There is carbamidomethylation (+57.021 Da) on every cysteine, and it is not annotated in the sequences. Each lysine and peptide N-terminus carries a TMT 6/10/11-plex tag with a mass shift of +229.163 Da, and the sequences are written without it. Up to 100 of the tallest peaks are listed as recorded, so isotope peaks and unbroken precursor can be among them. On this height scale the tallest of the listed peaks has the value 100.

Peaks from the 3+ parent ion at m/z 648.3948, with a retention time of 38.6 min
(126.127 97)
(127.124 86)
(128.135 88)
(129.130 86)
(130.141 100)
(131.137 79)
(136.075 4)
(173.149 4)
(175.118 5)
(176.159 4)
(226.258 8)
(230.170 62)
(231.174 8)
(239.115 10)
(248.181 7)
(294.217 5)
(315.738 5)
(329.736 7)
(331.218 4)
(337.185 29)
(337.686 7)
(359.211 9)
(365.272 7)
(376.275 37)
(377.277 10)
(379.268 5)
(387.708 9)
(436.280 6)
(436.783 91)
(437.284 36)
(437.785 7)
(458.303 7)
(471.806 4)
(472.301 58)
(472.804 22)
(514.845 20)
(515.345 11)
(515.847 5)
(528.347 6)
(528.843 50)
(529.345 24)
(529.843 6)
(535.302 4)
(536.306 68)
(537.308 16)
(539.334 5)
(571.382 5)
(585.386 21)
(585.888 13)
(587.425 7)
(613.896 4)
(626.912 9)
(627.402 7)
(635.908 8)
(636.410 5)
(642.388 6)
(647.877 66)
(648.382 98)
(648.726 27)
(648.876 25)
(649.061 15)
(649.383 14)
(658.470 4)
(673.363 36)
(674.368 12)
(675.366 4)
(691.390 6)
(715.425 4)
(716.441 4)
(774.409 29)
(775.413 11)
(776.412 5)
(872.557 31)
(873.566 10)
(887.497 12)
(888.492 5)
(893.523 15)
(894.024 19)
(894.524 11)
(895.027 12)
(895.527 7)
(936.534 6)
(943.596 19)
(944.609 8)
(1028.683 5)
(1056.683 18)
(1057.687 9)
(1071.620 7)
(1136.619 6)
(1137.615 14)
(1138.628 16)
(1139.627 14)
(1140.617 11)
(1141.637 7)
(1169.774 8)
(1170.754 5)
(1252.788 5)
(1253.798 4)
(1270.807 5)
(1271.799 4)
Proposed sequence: KAVDALLTHCK
Conf.: 0.99
Matched intensity: 72%
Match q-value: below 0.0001
From protein: Ribosomal L1 domain-containing protein 1 (RSL1D1, O76021)
Residues: 38-48
Protein's organism: Homo sapiens
Neutral mass: 1942.163 Da
Assigned peaks: 130.141 -> reporter; 126.127 -> reporter; 436.783 -> b4++; 128.135 -> reporter; 127.124 -> reporter; 129.130 -> reporter; 131.137 -> reporter; 536.306 -> y2; 230.170 -> intact tag; 472.301 -> b5++; 528.843 -> b6++; 376.275 -> y1; 673.363 -> y3; 437.284 -> b4++ 13C; 872.557 -> b4; 774.409 -> y4; 337.185 -> y3++; 529.345 -> b6++ 13C; 472.804 -> b5++ 13C; 585.386 -> b7++; 943.596 -> b5; 1056.683 -> b6; 537.308 -> y2 13C; 585.888 -> b7++ 13C; 887.497 -> y5; 674.368 -> y3 13C; 775.413 -> y4 13C; 377.277 -> y1 13C; 239.115 -> TH internal; 873.566 -> b4 13C; 1057.687 -> b6 13C; 387.708 -> y4++; 626.912 -> b8-H2O++; 1169.774 -> b7; 635.908 -> b8++; 231.174 -> intact tag 13C; 1071.620 -> y7; 329.736 -> b2++; 587.425 -> b1; 627.402 -> b8-NH3++; 337.686 -> y3++ 13C; 437.785 -> b4++ 13C2; 642.388 -> precursor-H2O+++; 529.843 -> b6++ 13C2; 1270.807 -> b8; 1252.788 -> b8-H2O; 636.410 -> b8++ 13C; 294.217 -> b1++; 1028.683 -> a6; 379.268 -> b3++; 776.412 -> y4 13C2; 675.366 -> y3 13C2; 658.470 -> b2; 1253.798 -> b8-H2O 13C; 1271.799 -> b8 13C

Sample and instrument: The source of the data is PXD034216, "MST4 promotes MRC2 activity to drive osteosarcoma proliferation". Biological source: Homo sapiens. The study examines how the kinase MST4 drives osteosarcoma cell proliferation. SaOS-2 osteosarcoma cells overexpressing MST4 were compared with empty-vector control cells (three dish replicates each) by TMT-labelled quantitative proteomics, with follow-up PRM validation and siRNA knockdown of candidate proteins. Sample details: strain: SaOS-2; material: osteosarcoma cells; tmt mix: MST4 overexpression and empty vector control, three replicates each. Digestion: trypsin. Measured on Orbitrap Fusion (HCD).